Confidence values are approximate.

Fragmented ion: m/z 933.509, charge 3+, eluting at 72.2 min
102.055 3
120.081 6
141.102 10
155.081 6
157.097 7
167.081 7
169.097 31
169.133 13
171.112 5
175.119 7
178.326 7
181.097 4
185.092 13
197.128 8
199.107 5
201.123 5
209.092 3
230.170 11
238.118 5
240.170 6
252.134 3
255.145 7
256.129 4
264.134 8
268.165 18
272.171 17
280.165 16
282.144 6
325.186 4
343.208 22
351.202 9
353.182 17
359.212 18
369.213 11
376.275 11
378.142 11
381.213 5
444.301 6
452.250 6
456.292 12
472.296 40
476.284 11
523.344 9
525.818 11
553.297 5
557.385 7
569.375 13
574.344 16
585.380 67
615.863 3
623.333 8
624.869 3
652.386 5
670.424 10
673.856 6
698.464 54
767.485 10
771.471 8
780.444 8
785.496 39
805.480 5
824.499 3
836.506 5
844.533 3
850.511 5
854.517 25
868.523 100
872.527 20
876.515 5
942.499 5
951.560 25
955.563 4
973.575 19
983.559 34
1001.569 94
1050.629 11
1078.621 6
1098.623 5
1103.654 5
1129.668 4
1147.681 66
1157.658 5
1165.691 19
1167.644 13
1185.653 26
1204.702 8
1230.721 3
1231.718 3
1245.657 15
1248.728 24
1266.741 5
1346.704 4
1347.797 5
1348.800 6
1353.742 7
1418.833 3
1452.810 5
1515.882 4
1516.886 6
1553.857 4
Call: [+229.1629]-ELILSSEPSPAVTPVT[+79.9663]PTTLIAPR 0.99
Chemical formula: C120[13C]4H210N28[15N]O41P
Calculated monoisotopic mass: 2797.5081 Da
Share of listed intensity explained: 86%
Backbone bonds with an ion: 20 of 23
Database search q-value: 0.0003
Protein's organism: Mus musculus
Order not shown by the fragments: P10-A11, P14-T16
Assignments:
imm(E) 102.055
int PA-CO 141.102
int PS-CO 157.097
int PS-H2O 167.081
int PA 169.097
int PV-CO 169.133
int AV 171.112
y1 175.119
int TP-H2O 181.097
int PS 185.092
int PV 197.128
int TP 199.107
int LS 201.123
intact tag 230.170
int SPA-H2O 238.118
y2-NH3 255.145
int SPA 256.129
int PSP-H2O 264.134
int PAV 268.165
y2 272.171
int PSP 282.144
y3 343.208
int PSPA 353.182
b1 359.212
int PAVT 369.213
int PVT[+79.9663] 378.142
a2 444.301
int PSPAV 452.250
y4 456.292
b2 472.296
y9-H3PO4++ 476.284
y10-H3PO4++ 525.818
int PSPAVT 553.297
a3 557.385
y5 569.375
y11-H3PO4++ 574.344
b3 585.380
y11++ 623.333
y12-H3PO4++ 624.869
y6 670.424
y12++ 673.856
b4 698.464
b5-H2O 767.485
y7 771.471
b5 785.496
a6 844.533
y8-H2O 850.511
b6-H2O 854.517
y8 868.523
b6 872.527
y9-H3PO4 951.560
a7 973.575
b7-H2O 983.559
b7 1001.569
y10-H3PO4 1050.629
b8 1098.623
y11-H3PO4 1147.681
a9 1157.658
b9-H2O 1167.644
b9 1185.653
y11 1245.657
y12-H3PO4 1248.728
y12 1346.704
y13-H3PO4 1347.797
y13-H3PO4 13C 1348.800
b11 1353.742
y14-H3PO4 1418.833
b12 1452.810
y15-H3PO4 1515.882
y15-H3PO4 13C 1516.886
b13 1553.857

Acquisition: Source organism: Mus musculus. Experimental condition: strain: C57BL/6J; material: quadriceps muscle; extract: TiO2 phosphopeptide enrichment (acetyl-lysine flow-through); sex: female; mixed groups: young, aged, aged + Corylin, pooled reference. Proteolytic enzyme: trypsin. Measured on Orbitrap Fusion Lumos.